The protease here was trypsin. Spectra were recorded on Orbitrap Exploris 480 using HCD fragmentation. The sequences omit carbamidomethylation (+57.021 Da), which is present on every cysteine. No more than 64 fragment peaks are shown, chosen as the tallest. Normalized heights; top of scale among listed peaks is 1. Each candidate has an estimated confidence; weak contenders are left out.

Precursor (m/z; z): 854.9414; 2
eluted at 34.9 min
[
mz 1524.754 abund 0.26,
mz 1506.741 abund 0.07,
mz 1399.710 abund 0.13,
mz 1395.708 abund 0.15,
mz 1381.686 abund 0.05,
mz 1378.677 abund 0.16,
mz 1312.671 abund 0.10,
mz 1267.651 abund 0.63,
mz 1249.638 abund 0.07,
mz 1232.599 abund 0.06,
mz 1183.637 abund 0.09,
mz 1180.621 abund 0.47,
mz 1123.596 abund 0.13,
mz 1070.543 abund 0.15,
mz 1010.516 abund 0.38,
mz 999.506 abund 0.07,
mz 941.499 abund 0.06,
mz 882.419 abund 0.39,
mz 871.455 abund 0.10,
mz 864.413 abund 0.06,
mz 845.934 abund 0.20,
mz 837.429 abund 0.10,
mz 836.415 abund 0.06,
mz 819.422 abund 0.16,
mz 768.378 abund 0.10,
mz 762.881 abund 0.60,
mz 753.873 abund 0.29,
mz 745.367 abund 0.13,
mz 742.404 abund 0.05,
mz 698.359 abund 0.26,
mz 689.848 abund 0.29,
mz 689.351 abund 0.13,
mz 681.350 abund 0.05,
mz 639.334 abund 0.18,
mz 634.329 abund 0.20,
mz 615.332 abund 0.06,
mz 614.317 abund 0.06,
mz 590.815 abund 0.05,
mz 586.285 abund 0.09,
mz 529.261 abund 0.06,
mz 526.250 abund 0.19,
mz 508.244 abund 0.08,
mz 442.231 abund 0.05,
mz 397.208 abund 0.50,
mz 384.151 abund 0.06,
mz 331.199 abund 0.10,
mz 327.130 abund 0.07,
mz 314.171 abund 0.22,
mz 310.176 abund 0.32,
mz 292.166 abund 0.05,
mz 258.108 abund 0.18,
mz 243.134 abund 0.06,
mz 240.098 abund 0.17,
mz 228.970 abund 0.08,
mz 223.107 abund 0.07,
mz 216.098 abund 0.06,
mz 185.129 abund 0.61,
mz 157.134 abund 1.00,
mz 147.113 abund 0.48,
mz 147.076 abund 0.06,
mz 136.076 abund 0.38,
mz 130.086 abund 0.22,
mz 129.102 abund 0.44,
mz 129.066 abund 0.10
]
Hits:
1) QVEQLTKEQVESYK [40%]
2) QVEQLTKEQVEYSK [20%]
3) QVEQTLKEQVEYSK [10%]
The peaks leave doubt about the order of one residue pair.
Neutral mass: 1707.868 Da
Marked peaks (first sequence): y1 147.113 | y2 310.176 | y3 397.208 | y4 526.250 | y7 882.419 | y8 1010.516 | b10 1183.637 | b11 1312.671 | b12 1399.710 | y1-H2O 129.102 | y1-NH3 130.086 | y2-H2O 292.166 | y4-H2O 508.244 | y7-H2O 864.413 | b6-H2O 681.350 | b12-H2O 1381.686 | prec-H2O++ 845.934 | Imm-Y 136.076